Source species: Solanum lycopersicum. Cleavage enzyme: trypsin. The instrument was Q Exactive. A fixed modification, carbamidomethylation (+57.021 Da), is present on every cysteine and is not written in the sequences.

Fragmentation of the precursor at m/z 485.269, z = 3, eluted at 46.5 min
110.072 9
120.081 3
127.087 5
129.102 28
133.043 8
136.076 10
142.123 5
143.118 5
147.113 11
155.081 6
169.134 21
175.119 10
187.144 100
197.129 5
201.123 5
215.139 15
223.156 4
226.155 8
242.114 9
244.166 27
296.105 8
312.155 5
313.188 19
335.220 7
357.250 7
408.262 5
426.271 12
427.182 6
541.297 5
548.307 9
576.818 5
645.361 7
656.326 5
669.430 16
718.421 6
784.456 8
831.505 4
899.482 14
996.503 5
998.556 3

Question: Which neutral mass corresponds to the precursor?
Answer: Using (m/z − 1.00728) × 3, the mass is 1452.785 Da.

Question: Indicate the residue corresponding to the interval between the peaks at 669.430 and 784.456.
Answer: The gap comes to 115.026. The residue that fits is aspartate (D), residue mass 115.027.

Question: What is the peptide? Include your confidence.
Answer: TLSGPVDDPSKLPK
Estimated confidence: 99%

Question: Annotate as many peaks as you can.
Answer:
* 127.09 = internal GP-CO
* 129.10 = y1-H2O
* 147.11 = y1
* 155.08 = internal GP
* 187.14 = a2
* 197.13 = b2-H2O
* 201.12 = internal LS
* 215.14 = b2
* 226.16 = y2-H2O
* 242.11 = internal SGP
* 244.17 = y2
* 312.16 = internal PVD
* 313.19 = internal PSK
* 335.22 = y6++
* 357.25 = y3
* 426.27 = internal PSKL
* 427.18 = internal PVDD
* 548.31 = y10++
* 576.82 = y11++
* 669.43 = y6
* 784.46 = y7
* 899.48 = y8
* 998.56 = y9

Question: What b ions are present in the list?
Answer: b2.

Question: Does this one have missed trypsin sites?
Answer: 1, located after K11.

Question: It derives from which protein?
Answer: Glutamine synthetase (gts1, A0A3Q7FXP7), residues 39 to 52.